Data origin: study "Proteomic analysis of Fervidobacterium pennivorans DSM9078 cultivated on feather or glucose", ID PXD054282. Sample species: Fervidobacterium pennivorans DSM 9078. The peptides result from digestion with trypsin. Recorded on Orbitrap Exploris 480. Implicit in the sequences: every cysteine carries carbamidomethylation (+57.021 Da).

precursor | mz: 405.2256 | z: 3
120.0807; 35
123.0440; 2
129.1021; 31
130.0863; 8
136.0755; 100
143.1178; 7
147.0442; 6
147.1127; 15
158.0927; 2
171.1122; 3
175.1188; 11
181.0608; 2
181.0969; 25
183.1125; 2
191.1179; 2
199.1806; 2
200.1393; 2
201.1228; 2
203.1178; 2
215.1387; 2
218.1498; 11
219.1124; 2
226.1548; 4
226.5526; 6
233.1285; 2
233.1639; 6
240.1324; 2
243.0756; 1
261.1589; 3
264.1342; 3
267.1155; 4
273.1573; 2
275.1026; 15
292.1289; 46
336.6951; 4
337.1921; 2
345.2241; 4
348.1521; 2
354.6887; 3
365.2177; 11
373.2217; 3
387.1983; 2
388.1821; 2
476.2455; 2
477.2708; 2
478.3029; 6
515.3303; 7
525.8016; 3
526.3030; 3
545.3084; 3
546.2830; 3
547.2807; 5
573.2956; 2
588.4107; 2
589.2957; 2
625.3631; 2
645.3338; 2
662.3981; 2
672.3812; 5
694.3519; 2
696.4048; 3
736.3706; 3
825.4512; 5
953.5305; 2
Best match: YPKEAFLFAK
Match confidence: confident, 99%
Chemical formula: C61H88N12O14 | Calculated mass: 1212.6543 Da | Precursor error: +0.6 ppm | Backbone bonds with an ion: 9 of 9 | Organism: Fervidobacterium pennivorans | Precursor neutral mass: 1212.655 Da | Stretches of unproven order: none
Fragment annotation:
136.0755  Y immonium
120.0807  F immonium
129.1021  y1-H2O
147.1127  y1
365.2177  y3
218.1498  y2
130.0863  y1-NH3
233.1639  int(FL-CO)
478.3029  y4
825.4512  y7
226.1548  int(PK)
736.3706  b6
261.1589  int(FL)
696.4048  y6
526.3030  y9++ iso1
525.8016  y9++
191.1179  int(AF-CO)
589.2957  b5
200.1393  y2-H2O
477.2708  y8++
233.1285  a2
348.1521  int(EAF)
953.5305  y8
201.1228  y2-NH3
219.1124  int(AF)
183.1125  y3++
625.3631  y5